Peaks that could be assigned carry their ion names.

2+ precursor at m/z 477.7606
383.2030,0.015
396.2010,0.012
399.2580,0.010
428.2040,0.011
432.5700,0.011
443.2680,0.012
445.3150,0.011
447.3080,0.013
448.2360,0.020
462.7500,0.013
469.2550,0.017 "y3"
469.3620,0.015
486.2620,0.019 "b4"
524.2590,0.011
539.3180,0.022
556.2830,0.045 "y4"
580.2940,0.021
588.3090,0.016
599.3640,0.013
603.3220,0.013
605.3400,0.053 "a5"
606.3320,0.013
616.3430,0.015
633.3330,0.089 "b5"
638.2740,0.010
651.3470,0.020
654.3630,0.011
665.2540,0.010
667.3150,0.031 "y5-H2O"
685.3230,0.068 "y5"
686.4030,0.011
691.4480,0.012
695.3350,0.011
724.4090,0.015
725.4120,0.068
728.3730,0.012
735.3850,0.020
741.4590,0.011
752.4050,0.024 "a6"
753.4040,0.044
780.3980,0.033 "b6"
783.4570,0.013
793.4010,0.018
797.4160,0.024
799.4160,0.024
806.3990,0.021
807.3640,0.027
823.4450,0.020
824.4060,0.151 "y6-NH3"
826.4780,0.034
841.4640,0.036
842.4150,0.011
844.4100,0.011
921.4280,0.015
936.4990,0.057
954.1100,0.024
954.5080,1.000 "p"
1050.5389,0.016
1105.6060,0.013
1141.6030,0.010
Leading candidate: IRESFFR (99%)
Mods: none
Precursor error: -1.7 ppm
Protein match: Cytochrome b-c1 complex subunit 8 (UQCRQ, O14949)
Protein positions: 42-48
Neutral mass: 953.507 Da

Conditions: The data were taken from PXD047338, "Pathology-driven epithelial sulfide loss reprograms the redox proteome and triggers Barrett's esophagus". Source species: Homo sapiens. Experimental condition: material: esophageal biopsy. The peptides result from digestion with trypsin. Instrument: timsTOF Pro 2.